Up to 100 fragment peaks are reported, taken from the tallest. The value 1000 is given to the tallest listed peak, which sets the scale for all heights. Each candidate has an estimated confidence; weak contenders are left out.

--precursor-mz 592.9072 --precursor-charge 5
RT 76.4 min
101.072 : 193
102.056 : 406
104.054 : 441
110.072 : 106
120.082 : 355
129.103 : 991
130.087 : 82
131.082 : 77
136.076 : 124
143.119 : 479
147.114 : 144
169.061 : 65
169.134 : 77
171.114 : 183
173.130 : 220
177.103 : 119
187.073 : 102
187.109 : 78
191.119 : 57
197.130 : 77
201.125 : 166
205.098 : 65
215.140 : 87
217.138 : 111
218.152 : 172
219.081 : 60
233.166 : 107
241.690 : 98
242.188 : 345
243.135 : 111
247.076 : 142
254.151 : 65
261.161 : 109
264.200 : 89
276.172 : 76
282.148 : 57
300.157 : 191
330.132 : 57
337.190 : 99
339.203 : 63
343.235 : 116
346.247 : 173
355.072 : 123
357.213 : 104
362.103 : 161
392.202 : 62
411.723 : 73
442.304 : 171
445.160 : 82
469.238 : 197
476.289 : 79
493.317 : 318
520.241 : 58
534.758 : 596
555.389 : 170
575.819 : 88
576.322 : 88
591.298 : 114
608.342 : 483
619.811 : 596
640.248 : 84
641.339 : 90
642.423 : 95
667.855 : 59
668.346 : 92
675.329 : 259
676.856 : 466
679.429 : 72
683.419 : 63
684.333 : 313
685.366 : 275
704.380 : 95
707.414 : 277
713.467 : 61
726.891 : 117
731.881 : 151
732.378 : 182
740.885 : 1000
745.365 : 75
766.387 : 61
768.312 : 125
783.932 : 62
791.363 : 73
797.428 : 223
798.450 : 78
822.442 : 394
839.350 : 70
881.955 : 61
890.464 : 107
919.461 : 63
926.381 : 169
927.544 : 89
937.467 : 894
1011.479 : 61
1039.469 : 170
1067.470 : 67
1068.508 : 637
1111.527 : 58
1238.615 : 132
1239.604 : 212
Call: LKTVLSANADHMAQIEGLMDDVDFKAK 0.99
Modifications: none | Precursor mass error: +7.2 ppm | Matched intensity: 77% | Cleavages seen: 22 of 26 | Protein: Hypoxia up-regulated protein 1 (HYOU1, Q9Y4L1) | Position in protein: 316-342 | Species: Homo sapiens | Measured neutral mass: 2959.500 Da
Peak labels: 147.114 = y1 +K | 218.152 = y2 +A | 346.247 = y3 +K | 493.317 = y4 +F | 608.342 = y5 +D | 707.414 = y6 +V | 822.442 = y7 +D | 411.723 = y7^2 | 937.467 = y8 +D | 469.238 = y8^2 | 1068.508 = y9 +M | 534.758 = y9^2 | 591.298 = y10^2 +L | 1238.615 = y11 +G | 619.811 = y11^2 | 684.333 = y12^2 +E | 242.188 = b2 +LK | 343.235 = b3 +T | 442.304 = b4 +V | 555.389 = b5 +L | 642.423 = b6 +S | 713.467 = b7 +A | 575.819 = b11^2 | 641.339 = b12^2 +M | 676.856 = b13^2 +A | 740.885 = b14^2 +Q | 797.428 = b15^2 +I | 890.464 = b17^2 +EG | 129.103 = y1-H2O | 130.087 = y1-NH3 | 201.125 = y2-NH3 | 476.289 = y4-NH3 | 919.461 = y8-H2O | 675.329 = y12-H2O^2 | 667.855 = b13-H2O^2 | 668.346 = b13-NH3^2 | 731.881 = b14-H2O^2 | 732.378 = b14-NH3^2 | 881.955 = b17-NH3^2 | 143.119 = internal-GL-CO | 171.114 = internal-GL | 187.073 = internal-AD | 215.140 = internal-IE-CO | 219.081 = internal-MD-CO | 243.135 = internal-IE | 247.076 = internal-MD | 276.172 = internal-FK | 282.148 = internal-IEG-H2O | 300.157 = internal-IEG | 330.132 = internal-DDV | 362.103 = internal-MDD | 445.160 = internal-DDVD | 101.072 = Q immonium | 102.056 = E immonium | 104.054 = M immonium | 110.072 = H immonium | 120.082 = F immonium | 576.322 = b11^2 13C

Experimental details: organism=Homo sapiens. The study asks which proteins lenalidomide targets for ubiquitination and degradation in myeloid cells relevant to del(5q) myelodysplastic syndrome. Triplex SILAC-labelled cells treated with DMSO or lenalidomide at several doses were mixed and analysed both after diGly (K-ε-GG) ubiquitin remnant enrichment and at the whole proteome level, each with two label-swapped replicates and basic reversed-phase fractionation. The sample: extract: whole proteome; method: triplex SILAC (light/medium/heavy), basic reversed-phase fractionation, Q Exactive; silac mix: light DMSO, medium lenalidomide 1 uM, heavy lenalidomide 10 uM; fraction: 15. The enzyme used for digestion was trypsin. Fragmentation type: HCD.